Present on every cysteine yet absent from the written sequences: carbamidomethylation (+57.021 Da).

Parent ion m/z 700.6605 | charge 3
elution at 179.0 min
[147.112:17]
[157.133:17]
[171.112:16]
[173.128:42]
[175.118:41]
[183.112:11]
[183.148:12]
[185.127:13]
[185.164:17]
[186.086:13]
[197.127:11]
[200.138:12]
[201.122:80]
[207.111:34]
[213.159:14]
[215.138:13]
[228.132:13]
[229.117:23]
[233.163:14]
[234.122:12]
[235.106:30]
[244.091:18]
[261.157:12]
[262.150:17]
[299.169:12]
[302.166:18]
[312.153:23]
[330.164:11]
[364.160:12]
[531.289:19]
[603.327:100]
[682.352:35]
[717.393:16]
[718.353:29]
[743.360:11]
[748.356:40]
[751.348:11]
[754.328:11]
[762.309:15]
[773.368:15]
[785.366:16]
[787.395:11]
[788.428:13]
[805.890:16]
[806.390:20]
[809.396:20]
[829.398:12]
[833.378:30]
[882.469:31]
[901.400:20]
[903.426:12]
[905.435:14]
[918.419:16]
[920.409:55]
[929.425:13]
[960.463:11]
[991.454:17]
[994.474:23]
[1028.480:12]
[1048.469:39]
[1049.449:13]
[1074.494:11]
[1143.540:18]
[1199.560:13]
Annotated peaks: y5 = 603.327; y8 = 920.409; y1 = 175.118; y10 = 1048.469; a2 = 207.111; b2 = 235.106; y7 = 833.378; y6 = 718.353; y5++ = 302.166; y2 = 262.150; y9 = 991.454; b8 = 905.435
Likeliest peptide: AYLDQTVNFGASDDPMISR
Estimated probability: 0.99
Chemical formula: C90H138N24O32S
Monoisotopic mass: 2098.9630 Da
Mass error: -1.6 ppm
Share of listed intensity explained: 32%
Observed mass: 2098.960 Da

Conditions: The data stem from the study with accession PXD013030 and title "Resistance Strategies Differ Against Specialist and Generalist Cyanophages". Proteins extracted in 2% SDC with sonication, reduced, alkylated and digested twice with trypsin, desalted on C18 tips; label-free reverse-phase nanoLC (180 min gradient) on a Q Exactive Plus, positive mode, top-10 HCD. Sample details: organism: Synechococcus; treatment: cyanophage infection. The protein sample was treated with trypsin for digestion. Fragmented by HCD.